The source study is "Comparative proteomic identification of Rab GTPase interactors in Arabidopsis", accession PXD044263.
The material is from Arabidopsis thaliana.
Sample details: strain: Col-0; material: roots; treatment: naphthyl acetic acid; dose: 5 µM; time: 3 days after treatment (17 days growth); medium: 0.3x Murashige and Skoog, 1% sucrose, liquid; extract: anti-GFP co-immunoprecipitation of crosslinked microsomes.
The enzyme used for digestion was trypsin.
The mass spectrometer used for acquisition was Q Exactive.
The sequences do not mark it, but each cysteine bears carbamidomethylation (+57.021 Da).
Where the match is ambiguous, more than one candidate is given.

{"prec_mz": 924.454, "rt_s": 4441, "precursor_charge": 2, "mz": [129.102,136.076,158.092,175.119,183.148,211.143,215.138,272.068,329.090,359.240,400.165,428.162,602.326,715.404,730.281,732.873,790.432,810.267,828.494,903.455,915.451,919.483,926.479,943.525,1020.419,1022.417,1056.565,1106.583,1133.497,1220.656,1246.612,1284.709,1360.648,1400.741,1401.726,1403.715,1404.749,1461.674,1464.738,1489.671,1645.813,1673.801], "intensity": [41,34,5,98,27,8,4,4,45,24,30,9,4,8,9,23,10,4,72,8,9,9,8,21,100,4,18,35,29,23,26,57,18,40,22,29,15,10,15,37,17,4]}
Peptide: CQ(-17.03)GVGTRYDLLNELAR (prob. 0.75); else something else (prob. 0.25)
Peak labels: 1020.419 [b9], 175.119 [y1], 828.494 [y7], 329.090 [b3], 1489.671 [b13], 1106.583 [y9], 136.076 [imm. Y], 400.165 [a4], 1403.715 [y12-NH3], 1133.497 [b10], 1246.612 [b11], 359.240 [y3], 943.525 [y8], 1360.648 [b12], 1461.674 [a13], 428.162 [b4], 915.451 [parent-H2O 2+], 715.404 [y6], 926.479 [y8-NH3], 158.092 [y1-NH3], 602.326 [y5], 272.068 [b2], 1673.801 [b15]